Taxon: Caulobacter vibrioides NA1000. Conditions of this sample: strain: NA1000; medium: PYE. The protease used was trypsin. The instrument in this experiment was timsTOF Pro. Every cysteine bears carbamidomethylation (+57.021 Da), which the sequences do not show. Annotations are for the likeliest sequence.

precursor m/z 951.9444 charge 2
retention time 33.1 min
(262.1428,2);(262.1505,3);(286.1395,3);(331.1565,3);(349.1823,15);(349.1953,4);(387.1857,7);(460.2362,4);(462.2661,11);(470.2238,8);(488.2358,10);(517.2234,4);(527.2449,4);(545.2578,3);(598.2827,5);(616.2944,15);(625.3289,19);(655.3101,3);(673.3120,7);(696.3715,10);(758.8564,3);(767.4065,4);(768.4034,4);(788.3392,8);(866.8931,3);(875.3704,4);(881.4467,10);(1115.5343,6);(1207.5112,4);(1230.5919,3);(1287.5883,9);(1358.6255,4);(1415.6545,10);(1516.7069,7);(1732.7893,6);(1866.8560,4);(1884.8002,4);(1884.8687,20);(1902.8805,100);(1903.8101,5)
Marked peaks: y2 at 262.1505; y3 at 349.1823; y4 at 462.2661; y5 at 625.3289; y6 at 696.3715; y7 at 767.4065; y8 at 881.4467; y10 at 1115.5343; y11 at 1230.5919; y12 at 1287.5883; y13 at 1358.6255; y14 at 1415.6545; y15 at 1516.7069; y15++ at 758.8564; y17 at 1732.7893; y17++ at 866.8931; b3 at 286.1395; b4 at 387.1857; b5 at 488.2358; b6 at 545.2578; b7 at 616.2944; b8 at 673.3120; b9 at 788.3392; b10 at 875.3704; b13 at 1207.5112; b5-H2O at 470.2238; b6-H2O at 527.2449; b7-H2O at 598.2827; b8-H2O at 655.3101; a5 at 460.2362; precursor at 1902.8805
Best candidate: AVDTTGAGDSFNAAYLSSR, probability 99%
PTMs: none
Theoretical neutral mass: 1901.8755 Da
Mass error: -0.7 ppm
Matched intensity: 86%
Backbone bonds with an ion: 16 of 18
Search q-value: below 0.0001
Protein match: 2-dehydro-3-deoxygluconokinase (CCNA_01110, A0A0H3C5K3)
Protein positions: 252-270
Observed mass: 1901.874 Da
Order not shown by the fragments: A1-V2, S18-R19